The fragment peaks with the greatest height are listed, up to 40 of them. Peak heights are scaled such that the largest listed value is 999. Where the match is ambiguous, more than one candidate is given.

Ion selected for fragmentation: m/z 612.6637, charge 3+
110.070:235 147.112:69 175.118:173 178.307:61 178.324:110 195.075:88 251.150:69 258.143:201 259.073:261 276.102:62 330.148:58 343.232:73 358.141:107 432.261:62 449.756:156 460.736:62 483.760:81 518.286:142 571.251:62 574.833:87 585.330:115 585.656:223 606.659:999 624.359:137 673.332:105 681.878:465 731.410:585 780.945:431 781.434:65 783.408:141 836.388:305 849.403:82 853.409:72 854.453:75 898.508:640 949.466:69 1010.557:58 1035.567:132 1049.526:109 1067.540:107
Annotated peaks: 147.112 [y1 +K], 898.508 [y8], 449.756 [y8++], 1035.567 [y9 +H], 518.286 [y9++], 574.833 [y10++ +L], 624.359 [y11++ +V], 681.878 [y12++ +D], 731.410 [y13++ +V], 780.945 [y14++ +V], 854.453 [y15++ +M(ox)], 276.102 [b2 +QM(ox)], 259.073 [b2-NH3], 358.141 [b3-NH3], 571.251 [b5-H2O], 783.408 [b7-H2O], 460.736 [b8-H2O++], 606.659 [parent-H2O+++], 251.150 [LH internal], 110.070 [imm. H]
First choice: QM(ox)VVDVLHPTRPNVSK [confident]
Mods: oxidation on M2
Molecular formula: C79H134N24O24S
Theoretical neutral mass: 1834.9724 Da
Precursor mass error: -1.7 ppm
Explained intensity: 69%
Neutral mass: 1834.969 Da

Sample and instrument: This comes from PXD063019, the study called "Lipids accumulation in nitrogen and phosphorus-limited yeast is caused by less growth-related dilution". Species listed for the study: Yarrowia lipolytica and Rhodotorula toruloides. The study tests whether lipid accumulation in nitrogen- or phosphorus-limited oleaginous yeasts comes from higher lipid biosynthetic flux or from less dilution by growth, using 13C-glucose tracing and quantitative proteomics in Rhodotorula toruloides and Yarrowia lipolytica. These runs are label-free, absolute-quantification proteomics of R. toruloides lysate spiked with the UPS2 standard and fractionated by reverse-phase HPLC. Conditions of this sample: strain: IFO0880; material: cells; method: label-free data-dependent acquisition, Orbitrap Fusion Lumos. The protease here was trypsin. Fragmentation mode: HCD.